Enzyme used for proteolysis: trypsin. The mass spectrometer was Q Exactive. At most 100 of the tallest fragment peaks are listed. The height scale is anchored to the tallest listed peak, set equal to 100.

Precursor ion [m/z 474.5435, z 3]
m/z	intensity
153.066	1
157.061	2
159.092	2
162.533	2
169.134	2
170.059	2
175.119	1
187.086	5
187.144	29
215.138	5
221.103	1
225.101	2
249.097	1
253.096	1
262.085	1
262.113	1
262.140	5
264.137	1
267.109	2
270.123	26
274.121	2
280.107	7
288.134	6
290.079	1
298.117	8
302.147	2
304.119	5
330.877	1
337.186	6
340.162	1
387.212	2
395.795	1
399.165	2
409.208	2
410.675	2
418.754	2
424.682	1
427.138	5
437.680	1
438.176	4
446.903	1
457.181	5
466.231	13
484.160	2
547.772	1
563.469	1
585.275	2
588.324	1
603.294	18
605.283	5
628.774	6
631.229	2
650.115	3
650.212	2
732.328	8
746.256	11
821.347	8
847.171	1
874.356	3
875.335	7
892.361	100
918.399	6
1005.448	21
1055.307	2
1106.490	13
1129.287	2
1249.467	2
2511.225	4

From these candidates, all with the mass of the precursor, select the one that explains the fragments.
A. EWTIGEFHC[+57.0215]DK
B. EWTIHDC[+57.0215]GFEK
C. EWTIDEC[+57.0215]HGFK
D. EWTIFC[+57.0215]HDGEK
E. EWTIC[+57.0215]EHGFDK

E
b and y ions matched in the spectrum: 4 for A, 3 for B, 3 for C, 3 for D and 9 for E.

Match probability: 99%
Fragment matches:
y7+: 892.36
internal TI-CO: 187.14
y8+: 1005.45
y5+: 603.29
y9+: 1106.49
y4+: 466.23
b2-H2O+: 298.12
y6+: 732.33
y7-NH3+: 875.34
a2+: 288.13
internal C[+57.0215]EH: 427.14
internal TI: 215.14
y2+: 262.14
internal HGFD: 457.18
y7-NH3++: 438.18
y7-H2O+: 874.36
b3-H2O+: 399.17
y3+: 409.21
Imm-W: 159.09
y4-NH3++: 225.10
internal IC[+57.0215]: 274.12
y5-H2O+: 585.28
internal EH: 267.11
internal C[+57.0215]EHG: 484.16
y5++: 302.15
internal C[+57.0215]E: 290.08
y7-H2O++: 437.68
internal C[+57.0215]E-CO: 262.09
internal EH-H2O: 249.10